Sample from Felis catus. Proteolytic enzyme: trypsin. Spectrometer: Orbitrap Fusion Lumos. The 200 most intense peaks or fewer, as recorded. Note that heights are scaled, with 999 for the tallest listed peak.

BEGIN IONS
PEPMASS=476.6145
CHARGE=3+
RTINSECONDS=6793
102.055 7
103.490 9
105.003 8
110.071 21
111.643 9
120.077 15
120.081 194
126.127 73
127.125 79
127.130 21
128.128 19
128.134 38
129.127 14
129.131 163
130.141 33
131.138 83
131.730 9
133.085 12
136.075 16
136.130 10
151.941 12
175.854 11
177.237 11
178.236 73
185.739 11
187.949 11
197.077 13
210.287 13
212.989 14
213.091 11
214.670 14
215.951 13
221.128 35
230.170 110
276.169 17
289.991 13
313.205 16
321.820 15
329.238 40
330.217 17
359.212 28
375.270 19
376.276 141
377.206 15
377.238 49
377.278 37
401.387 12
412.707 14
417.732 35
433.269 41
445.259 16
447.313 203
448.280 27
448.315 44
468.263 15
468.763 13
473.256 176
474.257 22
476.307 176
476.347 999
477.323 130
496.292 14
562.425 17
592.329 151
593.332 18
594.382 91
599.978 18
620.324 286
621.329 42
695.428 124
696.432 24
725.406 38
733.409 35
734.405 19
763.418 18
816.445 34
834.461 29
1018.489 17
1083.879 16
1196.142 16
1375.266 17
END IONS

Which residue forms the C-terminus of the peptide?
Lysine (K).

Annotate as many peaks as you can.
376.276 [y1+]; 447.313 [y2+]; 594.382 [y3+]; 695.428 [y4+]; 359.212 [b1+]; 473.256 [b2+]; 620.324 [b3+]; 733.409 [b4+]; 834.461 [b5+]; 816.445 [b5-H2O+]; 445.259 [a2+]; 592.329 [a3+]; 102.055 [Imm-E]; 120.081 [Imm-F]; 230.170 [cleaved tag]; 126.127 [reporter ion]; 127.125 [reporter ion]; 127.130 [reporter ion]; 128.128 [reporter ion]; 128.134 [reporter ion]; 129.127 [reporter ion]; 129.131 [reporter ion]; 130.141 [reporter ion]; 131.138 [reporter ion]; 377.278 [y1+ 13C]; 448.315 [y2+ 13C]; 474.257 [b2+ 13C]; 593.332 [a3+ 13C]; 621.329 [b3+ 13C]; 696.432 [y4+ 13C]; 734.405 [b4+ 13C]

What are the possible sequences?
(tmt)-ENFITFAK(tmt) (0.99)

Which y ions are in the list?
y1, y2, y3 and y4.